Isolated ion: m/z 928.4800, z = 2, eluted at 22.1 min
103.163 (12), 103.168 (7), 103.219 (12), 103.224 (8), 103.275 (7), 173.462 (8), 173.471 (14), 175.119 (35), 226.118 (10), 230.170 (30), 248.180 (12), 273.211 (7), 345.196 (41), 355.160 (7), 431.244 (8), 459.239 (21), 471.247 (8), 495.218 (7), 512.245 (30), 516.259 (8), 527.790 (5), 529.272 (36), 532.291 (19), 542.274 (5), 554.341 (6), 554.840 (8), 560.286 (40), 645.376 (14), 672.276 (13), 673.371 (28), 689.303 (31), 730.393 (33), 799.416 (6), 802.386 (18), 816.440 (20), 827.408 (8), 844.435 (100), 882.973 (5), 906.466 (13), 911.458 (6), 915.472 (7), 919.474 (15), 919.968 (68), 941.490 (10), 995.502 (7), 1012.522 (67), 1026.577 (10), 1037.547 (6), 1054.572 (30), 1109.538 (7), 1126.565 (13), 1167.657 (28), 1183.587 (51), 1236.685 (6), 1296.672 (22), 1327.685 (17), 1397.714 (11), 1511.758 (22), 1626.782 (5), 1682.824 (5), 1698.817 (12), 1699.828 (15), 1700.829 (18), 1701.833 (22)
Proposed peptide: [TMT6plex]-DNTLGNPLLC[Carbamidomethyl]PQER, 0.99
PTMs: a TMT 6/10/11-plex tag on the N-terminus and carbamidomethylation on C10
Intensity explained: 80%
Bond coverage: 11 of 13
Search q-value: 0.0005
Species: Chaetomium thermophilum
Residues whose order the peaks leave open: P11-E13
Assignments: [(844.435, "b(6)"), (919.968, "parent-NH3²⁺"), (1012.522, "y(8)"), (1183.587, "y(10)"), (345.196, "b(1)"), (560.286, "b(3)"), (529.272, "y(4)"), (175.119, "y(1)"), (730.393, "b(5)"), (689.303, "y(5)"), (230.170, "intact tag"), (1054.572, "b(8)"), (512.245, "y(4)-NH3"), (1167.657, "b(9)"), (673.371, "b(4)"), (1296.672, "y(11)"), (1511.758, "y(13)"), (459.239, "b(2)"), (816.440, "a(6)"), (532.291, "a(3)"), (802.386, "y(6)"), (1327.685, "b(10)"), (919.474, "parent-H2O²⁺"), (645.376, "a(4)"), (672.276, "y(5)-NH3"), (1126.565, "y(9)"), (1397.714, "y(12)"), (226.118, "int PQ"), (941.490, "b(7)"), (1026.577, "a(8)"), (827.408, "b(6)-NH3"), (431.244, "a(2)"), (915.472, "y(7)"), (1109.538, "y(9)-NH3"), (355.160, "int PQE"), (995.502, "y(8)-NH3"), (1037.547, "b(8)-NH3"), (542.274, "b(3)-H2O")]

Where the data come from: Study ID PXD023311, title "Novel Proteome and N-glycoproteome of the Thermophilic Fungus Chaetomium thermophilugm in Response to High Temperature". Taxonomy: Thermochaetoides thermophila. The sample: strain: CGMCC 3.17990; material: mycelium; medium: CCM medium; time: 3 days growth; temperature: 30, 50 and 55 °C mixed in one TMT set; fraction: 16. The protein sample was treated with trypsin for digestion. Instrument: Q Exactive Plus; fragmentation: HCD.